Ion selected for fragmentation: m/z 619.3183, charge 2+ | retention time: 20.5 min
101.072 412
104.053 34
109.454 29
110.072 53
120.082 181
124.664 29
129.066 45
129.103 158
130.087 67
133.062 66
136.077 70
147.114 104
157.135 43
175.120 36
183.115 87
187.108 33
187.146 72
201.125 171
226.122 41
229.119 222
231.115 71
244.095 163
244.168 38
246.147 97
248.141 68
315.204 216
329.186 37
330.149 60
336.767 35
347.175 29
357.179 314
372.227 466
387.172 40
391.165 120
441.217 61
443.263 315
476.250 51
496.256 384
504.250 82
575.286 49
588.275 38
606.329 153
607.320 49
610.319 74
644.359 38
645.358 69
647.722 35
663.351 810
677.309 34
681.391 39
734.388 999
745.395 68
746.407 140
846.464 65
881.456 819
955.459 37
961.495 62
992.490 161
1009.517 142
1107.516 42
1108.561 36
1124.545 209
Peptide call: LDQFAGYAGPAK
Confidence: 0.99
Chemical formula: C57H84N14O17 | Share of listed intensity explained: 76% | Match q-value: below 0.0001
Interpreted peaks:
101.072  immonium Q
120.082  immonium F
129.066  int AG
129.103  y1-H2O
130.087  y1-NH3
136.077  immonium Y
147.114  y1
201.125  a2
226.122  int AGP
229.119  b2
244.095  int DQ
315.204  y3
329.186  a3
347.175  int QFA
357.179  b3
372.227  y4
391.165  int DQF
443.263  y5
476.250  a4
504.250  b4
575.286  b5
606.329  y6
663.351  y7
734.388  y8
881.456  y9
992.490  y10-NH3
1009.517  y10
1107.516  y11-NH3
1124.545  y11

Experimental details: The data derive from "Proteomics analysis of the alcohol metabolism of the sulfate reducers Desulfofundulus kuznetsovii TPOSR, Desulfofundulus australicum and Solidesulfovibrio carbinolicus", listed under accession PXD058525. Sample conditions: material: cells; genotype: wild type; treatment: electron donor: ethanol; dose: 20 mM; medium: sulfate basal medium with cobalt and vitamin B12; time: mid-exponential phase. The protein sample was treated with trypsin for digestion. Mass spectrometer Orbitrap Exploris 480, fragmentation HCD.